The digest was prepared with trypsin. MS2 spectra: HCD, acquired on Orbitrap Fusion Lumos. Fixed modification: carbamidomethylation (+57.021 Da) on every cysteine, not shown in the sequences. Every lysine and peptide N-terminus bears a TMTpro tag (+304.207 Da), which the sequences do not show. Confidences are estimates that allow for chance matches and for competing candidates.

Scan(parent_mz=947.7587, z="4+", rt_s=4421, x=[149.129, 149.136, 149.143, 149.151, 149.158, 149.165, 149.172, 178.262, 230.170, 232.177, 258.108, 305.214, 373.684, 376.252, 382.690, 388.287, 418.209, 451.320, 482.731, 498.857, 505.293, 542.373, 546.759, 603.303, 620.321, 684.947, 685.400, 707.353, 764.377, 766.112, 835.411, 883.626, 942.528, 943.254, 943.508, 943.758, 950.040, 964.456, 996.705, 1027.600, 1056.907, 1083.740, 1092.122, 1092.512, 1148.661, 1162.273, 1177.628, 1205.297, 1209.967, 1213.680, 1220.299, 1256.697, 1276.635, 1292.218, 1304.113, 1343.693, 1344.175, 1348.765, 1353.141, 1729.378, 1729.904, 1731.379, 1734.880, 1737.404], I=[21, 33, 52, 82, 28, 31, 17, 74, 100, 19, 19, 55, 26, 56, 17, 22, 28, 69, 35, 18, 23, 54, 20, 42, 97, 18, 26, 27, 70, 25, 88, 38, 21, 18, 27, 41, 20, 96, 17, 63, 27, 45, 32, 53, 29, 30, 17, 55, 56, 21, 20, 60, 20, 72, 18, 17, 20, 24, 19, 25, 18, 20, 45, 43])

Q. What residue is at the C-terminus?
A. K, lysine.

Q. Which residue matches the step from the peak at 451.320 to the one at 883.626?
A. The residue mass of lysine (K) with a TMTpro tag is 432.302, which matches the gap of 432.306.

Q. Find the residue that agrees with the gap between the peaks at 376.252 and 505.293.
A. The distance between the peaks is 129.041, which fits the residue mass of glutamate (E), 129.043.

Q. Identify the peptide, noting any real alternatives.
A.
1) AEDSGAEQLASEIEPSREESWVSIKK, 99%

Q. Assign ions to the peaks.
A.
- y1, 451.32
- y2, 883.63
- y3, 996.71
- y3²⁺, 498.86
- y4, 1083.74
- y4²⁺, 542.37
- y6²⁺, 684.95
- y12²⁺, 1027.60
- y12³⁺, 685.40
- y13²⁺, 1092.12
- y14²⁺, 1148.66
- y14³⁺, 766.11
- y16²⁺, 1256.70
- y17²⁺, 1292.22
- y18²⁺, 1348.77
- y23³⁺, 1056.91
- b1, 376.25
- b2, 505.29
- b3, 620.32
- b4, 707.35
- b5, 764.38
- b6, 835.41
- b7, 964.46
- b8, 1092.51
- b10, 1276.64
- b22²⁺, 1353.14
- p-H2O⁴⁺, 943.25
- p-NH3⁴⁺, 943.51
- internal EQ, 258.11
- intact tag, 305.21
- p-NH3⁴⁺+i, 943.76

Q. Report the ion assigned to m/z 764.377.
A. The peak at m/z 764.377 is b5: the first 5 residues (AEDSG), charge 1+.

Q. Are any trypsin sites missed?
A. 2, located after R17 and K25.